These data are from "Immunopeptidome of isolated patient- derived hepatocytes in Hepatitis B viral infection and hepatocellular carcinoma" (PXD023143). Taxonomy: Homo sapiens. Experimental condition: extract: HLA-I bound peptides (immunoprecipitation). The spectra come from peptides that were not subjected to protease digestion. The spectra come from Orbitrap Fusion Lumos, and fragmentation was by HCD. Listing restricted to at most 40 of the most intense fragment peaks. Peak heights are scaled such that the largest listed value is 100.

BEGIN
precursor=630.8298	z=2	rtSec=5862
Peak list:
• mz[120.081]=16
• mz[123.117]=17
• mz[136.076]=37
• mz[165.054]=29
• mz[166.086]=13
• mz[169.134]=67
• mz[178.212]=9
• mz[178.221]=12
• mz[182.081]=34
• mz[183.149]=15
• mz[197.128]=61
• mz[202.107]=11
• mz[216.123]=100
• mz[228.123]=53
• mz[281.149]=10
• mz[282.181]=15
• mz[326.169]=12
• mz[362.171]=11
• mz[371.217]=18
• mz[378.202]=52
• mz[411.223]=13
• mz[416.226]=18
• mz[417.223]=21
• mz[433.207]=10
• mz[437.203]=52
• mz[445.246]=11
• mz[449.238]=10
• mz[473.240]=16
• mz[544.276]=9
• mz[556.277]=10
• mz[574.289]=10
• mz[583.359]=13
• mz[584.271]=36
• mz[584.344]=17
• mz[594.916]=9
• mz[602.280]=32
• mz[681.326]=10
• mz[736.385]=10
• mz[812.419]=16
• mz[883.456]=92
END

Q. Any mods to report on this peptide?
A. No modifications to list.

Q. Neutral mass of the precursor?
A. 1259.645 Da, i.e. (m/z − 1.00728) × 2.

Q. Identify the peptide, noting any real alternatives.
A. EPIDFPIAPVY
Assignment confidence: 99%

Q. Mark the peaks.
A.
mz,ion
883.46,b_8
378.20,y_3
437.20,b_4-H2O
136.08,immonium Y
584.27,b_5-H2O
182.08,y_1
602.28,b_5
473.24,int PIDF
120.08,immonium F
812.42,b_7
282.18,int PIA
326.17,int PID
449.24,y_4
681.33,b_6-H2O
281.15,y_2
574.29,a_5